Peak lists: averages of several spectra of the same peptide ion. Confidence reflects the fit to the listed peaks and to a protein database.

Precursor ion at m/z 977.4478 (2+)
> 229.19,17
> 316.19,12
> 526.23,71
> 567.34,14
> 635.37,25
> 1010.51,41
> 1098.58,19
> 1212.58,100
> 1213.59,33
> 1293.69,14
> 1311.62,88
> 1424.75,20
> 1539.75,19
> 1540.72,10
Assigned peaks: 635.37 y7+; 1010.51 y11+; 1212.58 y13+; 1311.62 y14+; 1424.75 y15+; 1539.75 y16+; 1293.69 y14-H2O+; 1213.59 y13+ 13C; 1540.72 y16+ 13C
Top hit: VSDLDIVDSSSSNGDTGASK
Est. probability: 0.90
Mods: none; Chemical formula: C77H128N22O37; Bond coverage: 6 of 19; Order taken from the database: V1-L4, D8-S9, S10-N13, G14-K20

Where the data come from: This sample is of Zea mays origin. Fragmentation: HCD. Low-resolution MS/MS; allow 0.5 m/z on fragment masses.